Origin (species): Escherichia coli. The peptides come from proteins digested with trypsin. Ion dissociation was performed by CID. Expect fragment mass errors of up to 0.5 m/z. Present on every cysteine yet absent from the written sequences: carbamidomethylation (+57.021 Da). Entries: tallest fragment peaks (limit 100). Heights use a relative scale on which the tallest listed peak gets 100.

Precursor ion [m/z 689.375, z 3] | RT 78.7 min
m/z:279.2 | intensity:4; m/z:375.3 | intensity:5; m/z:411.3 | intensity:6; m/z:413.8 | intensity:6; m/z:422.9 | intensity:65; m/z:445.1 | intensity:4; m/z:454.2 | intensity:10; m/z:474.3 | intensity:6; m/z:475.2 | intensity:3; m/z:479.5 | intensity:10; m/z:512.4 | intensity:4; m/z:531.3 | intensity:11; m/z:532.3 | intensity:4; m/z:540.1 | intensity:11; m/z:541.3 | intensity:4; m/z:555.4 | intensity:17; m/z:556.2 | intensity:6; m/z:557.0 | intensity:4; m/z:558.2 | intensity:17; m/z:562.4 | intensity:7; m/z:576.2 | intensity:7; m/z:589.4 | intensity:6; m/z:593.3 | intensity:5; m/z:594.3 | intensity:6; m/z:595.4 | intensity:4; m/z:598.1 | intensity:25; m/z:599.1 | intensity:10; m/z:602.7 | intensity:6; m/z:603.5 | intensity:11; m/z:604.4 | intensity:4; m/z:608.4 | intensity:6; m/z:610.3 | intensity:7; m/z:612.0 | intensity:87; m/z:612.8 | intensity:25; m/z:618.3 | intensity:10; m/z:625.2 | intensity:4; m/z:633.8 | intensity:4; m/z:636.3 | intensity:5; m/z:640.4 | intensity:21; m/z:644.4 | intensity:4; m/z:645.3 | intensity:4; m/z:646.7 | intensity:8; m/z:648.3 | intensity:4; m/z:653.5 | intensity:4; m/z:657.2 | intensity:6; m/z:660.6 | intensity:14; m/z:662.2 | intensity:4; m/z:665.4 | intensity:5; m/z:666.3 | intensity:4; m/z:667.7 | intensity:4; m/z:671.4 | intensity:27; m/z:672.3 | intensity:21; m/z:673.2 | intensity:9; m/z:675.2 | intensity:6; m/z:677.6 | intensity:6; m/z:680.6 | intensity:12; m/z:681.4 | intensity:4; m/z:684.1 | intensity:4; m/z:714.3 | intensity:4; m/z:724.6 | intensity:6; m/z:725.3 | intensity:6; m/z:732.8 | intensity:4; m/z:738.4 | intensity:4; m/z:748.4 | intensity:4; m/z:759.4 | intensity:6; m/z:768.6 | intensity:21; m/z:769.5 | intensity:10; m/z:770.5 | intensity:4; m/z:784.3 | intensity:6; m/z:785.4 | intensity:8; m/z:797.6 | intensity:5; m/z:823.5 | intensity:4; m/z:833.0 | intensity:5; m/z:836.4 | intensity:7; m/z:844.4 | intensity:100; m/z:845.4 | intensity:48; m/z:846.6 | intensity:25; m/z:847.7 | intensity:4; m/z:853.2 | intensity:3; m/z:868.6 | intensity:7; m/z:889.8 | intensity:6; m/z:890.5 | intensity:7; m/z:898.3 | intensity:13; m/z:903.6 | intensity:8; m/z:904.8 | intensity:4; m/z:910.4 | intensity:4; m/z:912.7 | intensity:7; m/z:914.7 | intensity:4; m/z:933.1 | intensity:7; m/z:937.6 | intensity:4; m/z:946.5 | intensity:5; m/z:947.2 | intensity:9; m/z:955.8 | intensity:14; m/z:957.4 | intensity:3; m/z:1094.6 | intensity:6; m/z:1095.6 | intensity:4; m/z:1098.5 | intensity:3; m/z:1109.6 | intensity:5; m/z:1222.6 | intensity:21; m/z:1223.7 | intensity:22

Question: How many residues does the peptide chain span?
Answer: A total of 19 residues.

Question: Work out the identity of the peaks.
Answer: y(3) at 375.3 | y(4) at 474.3 | y(5) at 531.3 | y(6) at 618.3 | y(8) at 844.4 | y(8)^2 at 422.9 | y(9) at 957.4 | y(9)^2 at 479.5 | y(16)^2 at 898.3 | y(17)^2 at 955.8 | b(6) at 610.3 | b(10) at 1109.6 | b(10)^2 at 555.4 | b(11) at 1222.6 | b(11)^2 at 612.0 | b(12)^2 at 660.6 | b(14)^2 at 768.6 | a(5) at 454.2 | y(5) 13C at 532.3 | y(8) 13C at 845.4

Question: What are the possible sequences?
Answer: GVDPLKLEQELPESGVSLR 0.99

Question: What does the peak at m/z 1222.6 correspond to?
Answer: mz=1222.6; ion=b(11); description=the first 11 residues (GVDPLKLEQEL), charge 1+

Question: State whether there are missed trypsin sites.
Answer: After K6; 1 in total.

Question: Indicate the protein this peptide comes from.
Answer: D-2-hydroxyglutarate dehydrogenase (ydiJ, P77748), residues 625 to 643.

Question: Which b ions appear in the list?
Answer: b6, b10, b11, b12 and b14.